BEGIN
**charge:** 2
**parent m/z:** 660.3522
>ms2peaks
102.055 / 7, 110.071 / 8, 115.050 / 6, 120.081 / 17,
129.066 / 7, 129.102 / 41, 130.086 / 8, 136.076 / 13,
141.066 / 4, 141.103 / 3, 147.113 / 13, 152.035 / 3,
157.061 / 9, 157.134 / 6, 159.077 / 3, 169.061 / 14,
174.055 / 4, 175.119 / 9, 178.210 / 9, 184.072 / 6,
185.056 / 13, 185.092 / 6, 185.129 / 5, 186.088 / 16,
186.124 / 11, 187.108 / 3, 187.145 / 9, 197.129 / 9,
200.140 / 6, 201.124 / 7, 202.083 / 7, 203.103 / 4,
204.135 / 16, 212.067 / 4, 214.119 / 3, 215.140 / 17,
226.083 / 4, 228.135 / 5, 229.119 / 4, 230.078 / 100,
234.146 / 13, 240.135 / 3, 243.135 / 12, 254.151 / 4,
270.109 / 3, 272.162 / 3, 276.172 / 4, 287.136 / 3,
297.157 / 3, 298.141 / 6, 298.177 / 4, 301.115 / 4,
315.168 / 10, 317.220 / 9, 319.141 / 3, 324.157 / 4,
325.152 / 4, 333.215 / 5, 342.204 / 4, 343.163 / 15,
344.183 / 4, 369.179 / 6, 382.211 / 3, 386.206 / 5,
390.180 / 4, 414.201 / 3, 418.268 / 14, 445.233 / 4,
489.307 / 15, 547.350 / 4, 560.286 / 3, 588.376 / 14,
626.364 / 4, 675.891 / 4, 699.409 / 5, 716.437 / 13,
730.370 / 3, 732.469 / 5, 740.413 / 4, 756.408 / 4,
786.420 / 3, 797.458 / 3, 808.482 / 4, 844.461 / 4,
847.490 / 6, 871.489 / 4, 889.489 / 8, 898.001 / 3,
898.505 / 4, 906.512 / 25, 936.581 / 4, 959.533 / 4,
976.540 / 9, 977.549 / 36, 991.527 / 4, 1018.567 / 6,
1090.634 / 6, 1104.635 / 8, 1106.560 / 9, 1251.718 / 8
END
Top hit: none found
Precursor neutral mass: 1318.690 Da

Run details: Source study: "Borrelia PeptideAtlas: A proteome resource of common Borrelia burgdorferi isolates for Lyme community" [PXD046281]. Material from Borreliella burgdorferi was analysed. Sample conditions: run type: fraction series; strain: B31-5A4; extract: total proteome, high pH reversed-phase fractionation; fraction: fraction 8.